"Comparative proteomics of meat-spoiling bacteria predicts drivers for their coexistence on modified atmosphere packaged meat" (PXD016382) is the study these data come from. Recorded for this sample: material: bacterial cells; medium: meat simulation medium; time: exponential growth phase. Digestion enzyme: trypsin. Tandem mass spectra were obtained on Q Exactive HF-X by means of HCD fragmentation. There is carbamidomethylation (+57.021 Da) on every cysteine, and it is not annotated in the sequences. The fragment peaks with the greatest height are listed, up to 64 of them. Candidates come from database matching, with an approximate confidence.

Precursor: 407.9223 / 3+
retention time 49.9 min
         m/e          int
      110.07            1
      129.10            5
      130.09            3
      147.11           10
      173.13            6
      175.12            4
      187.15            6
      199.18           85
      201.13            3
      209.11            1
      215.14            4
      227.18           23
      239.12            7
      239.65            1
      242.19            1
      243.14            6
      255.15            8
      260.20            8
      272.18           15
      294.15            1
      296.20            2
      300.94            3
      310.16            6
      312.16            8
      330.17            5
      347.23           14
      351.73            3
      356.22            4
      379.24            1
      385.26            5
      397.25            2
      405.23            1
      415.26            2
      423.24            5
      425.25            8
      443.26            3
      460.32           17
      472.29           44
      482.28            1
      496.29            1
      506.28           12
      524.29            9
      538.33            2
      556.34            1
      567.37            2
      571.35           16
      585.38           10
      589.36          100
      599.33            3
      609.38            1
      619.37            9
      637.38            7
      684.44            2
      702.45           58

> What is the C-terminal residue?
Arginine, symbol R.

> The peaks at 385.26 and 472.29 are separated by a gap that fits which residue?
Subtraction gives 87.03, which matches the residue mass of serine (S) (87.03).

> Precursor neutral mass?
1220.745 Da, which is the difference m/z − 1.00728 multiplied by 3.

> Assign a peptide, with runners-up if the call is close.
THALTLLSIPR (0.99)

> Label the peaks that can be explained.
| m/z | ion |
|---|---|
| 110.07 | imm. H |
| 175.12 | y1 |
| 239.12 | b2 |
| 255.15 | y2-NH3 |
| 272.18 | y2 |
| 310.16 | b3 |
| 385.26 | y3 |
| 405.23 | b4-H2O |
| 415.26 | internal-TLLS |
| 423.24 | b4 |
| 472.29 | y4 |
| 496.29 | a5 |
| 506.28 | b5-H2O |
| 524.29 | b5 |
| 567.37 | y5-H2O |
| 585.38 | y5 |
| 609.38 | a6 |
| 619.37 | b6-H2O |
| 637.38 | b6 |